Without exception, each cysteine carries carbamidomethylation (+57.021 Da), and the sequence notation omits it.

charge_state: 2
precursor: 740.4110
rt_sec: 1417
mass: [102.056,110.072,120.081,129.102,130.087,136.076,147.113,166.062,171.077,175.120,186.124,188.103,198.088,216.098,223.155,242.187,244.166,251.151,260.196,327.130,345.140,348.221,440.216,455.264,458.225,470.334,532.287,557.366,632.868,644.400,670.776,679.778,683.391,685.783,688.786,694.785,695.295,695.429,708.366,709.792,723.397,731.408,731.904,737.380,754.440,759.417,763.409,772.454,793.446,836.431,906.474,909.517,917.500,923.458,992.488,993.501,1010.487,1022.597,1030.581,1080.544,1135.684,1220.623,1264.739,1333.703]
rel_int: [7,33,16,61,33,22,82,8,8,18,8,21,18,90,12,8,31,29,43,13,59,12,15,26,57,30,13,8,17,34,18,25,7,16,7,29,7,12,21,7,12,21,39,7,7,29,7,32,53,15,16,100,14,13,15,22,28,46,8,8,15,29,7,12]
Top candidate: NTELIHQSSPLLK
Probability correct: 99%
Alternatives: -
Chemical formula: C65H110N18O21
Calculated mass: 1478.8093 Da
Mass error: -1.2 ppm
Matched intensity: 72%
Backbone bonds with an ion: 11 of 12
Protein match: DIS3-like exonuclease 1 (DIS3L, Q8TF46)
Location: 981-993
Organism: Homo sapiens
Neutral mass: 1478.807 Da
Assigned peaks: 102.056 [Imm-E] | 110.072 [Imm-H] | 129.102 [y1-18] | 130.087 [y1-17] | 147.113 [y1] | 188.103 [a2] | 198.088 [b2-18] | 216.098 [b2] | 223.155 [internal IH-28] | 242.187 [y2-18] | 251.151 [internal IH] | 260.196 [y2] | 327.130 [b3-18] | 345.140 [b3] | 440.216 [b4-18] | 455.264 [y8^2+] | 458.225 [b4] | 470.334 [y4] | 557.366 [y5] | 632.868 [y11^2+] | 644.400 [y6] | 683.391 [y12^2+] | 708.366 [b6] | 731.408 [parent-18^2+] | 731.904 [parent-17^2+] | 754.440 [y7-18] | 772.454 [y7] | 836.431 [b7] | 909.517 [y8] | 923.458 [b8] | 992.488 [b9-18] | 1010.487 [b9] | 1022.597 [y9] | 1135.684 [y10] | 1220.623 [b11] | 1264.739 [y11] | 1333.703 [b12]

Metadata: Taxonomy: Homo sapiens. Fragmentation | HCD.